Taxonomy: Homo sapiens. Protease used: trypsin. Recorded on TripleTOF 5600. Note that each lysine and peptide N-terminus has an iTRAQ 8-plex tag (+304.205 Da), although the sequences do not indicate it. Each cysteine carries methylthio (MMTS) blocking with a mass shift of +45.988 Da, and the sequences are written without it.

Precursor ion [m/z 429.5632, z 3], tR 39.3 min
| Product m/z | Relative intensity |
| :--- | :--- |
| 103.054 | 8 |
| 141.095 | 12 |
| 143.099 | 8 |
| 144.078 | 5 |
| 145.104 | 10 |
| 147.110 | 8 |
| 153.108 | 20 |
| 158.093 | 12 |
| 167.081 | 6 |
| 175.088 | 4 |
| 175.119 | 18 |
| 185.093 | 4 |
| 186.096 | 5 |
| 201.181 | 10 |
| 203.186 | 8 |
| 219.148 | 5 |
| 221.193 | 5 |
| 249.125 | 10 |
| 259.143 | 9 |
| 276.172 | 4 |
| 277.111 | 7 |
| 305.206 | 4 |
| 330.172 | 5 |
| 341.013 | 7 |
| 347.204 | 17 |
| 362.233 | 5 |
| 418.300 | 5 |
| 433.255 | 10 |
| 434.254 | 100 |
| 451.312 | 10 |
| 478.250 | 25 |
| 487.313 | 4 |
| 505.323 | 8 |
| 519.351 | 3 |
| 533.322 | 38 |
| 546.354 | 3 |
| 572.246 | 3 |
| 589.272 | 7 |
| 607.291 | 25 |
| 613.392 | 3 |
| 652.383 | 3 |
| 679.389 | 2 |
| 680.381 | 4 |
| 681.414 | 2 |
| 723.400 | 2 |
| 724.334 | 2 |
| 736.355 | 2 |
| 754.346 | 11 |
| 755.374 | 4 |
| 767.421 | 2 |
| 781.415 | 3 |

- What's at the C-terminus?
  Arginine, symbol R.

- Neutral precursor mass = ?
  Neutral mass = 3 × (m/z − 1.00728) = 1285.668 Da.

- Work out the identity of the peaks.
  y1+ +R at 175.119 | y2+ +T at 276.172 | y3+ +A at 347.204 | y4+ +M at 478.250 | y5+ +E at 607.291 | y6+ +F at 754.346 | b1+ +E at 434.254 | b2+ +V at 533.322 | b3+ +F at 680.381 | y1-NH3+ at 158.093 | y2-NH3+ at 259.143 | y3-NH3+ at 330.172 | y5-H2O+ at 589.272 | y6-H2O+ at 736.355 | a2+ at 505.323

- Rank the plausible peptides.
  EVFEMATR
P(correct): 0.99